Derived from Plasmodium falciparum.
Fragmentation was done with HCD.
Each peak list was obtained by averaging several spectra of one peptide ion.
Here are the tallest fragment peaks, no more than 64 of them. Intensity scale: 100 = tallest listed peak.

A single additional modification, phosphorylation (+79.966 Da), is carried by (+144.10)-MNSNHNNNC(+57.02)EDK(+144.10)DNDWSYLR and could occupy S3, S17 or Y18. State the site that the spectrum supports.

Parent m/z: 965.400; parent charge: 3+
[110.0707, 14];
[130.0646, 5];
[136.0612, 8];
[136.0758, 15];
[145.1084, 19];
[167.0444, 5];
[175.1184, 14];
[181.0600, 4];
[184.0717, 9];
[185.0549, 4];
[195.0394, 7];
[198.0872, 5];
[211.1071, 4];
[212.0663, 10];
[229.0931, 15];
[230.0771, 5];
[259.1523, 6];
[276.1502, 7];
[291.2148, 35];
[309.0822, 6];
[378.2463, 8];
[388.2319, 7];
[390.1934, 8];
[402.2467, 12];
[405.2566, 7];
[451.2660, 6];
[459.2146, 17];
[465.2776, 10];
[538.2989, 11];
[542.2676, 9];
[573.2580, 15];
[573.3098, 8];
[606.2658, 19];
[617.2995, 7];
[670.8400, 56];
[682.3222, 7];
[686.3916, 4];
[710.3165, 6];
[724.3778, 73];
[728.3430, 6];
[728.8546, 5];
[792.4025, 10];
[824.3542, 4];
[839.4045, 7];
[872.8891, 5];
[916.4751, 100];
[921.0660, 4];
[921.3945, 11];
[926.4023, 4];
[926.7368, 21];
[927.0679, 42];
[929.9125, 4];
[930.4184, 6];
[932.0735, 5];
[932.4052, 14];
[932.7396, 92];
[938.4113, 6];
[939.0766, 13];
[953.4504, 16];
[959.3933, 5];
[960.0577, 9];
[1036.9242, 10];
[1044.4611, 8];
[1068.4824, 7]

ion(s): y9++ at 670.8400, y5+ at 724.3778 and y7+ at 953.4504 | fits: S3 | does not fit: S17. Placement on S3 fits y9++ at 670.8400, y5+ at 724.3778 and y7+ at 953.4504; placement on Y18 does not. Modification site S3, peptide (+144.10)-MNS(+79.97)NHNNNC(+57.02)EDK(+144.10)DNDWSYLR.

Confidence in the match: firm, 99%
What each peak is:
imm. H	110.07
imm. Y	136.08
tag ion	145.11
y1+	175.12
internal NN	229.09
internal DN	230.08
b1+	276.15
internal DK(+144.10)	388.23
b2+	390.19
y3+	451.27
b3-H3PO4+	459.21
y4+	538.30
b4-H3PO4+	573.26
internal DK(+144.10)DN	617.30
y9++	670.84
b5-H3PO4+	710.32
y5+	724.38
b6-H3PO4+	824.35
y6+	839.40
y12++	872.89
y13-NH3++	921.39
y13++	929.91
y13++ 13C	930.42
precursor-H3PO4+++	932.74
b7-H3PO4+	938.41
y7+	953.45
precursor-H2O+++	959.39
b15-H3PO4++	1036.92
y8+	1068.48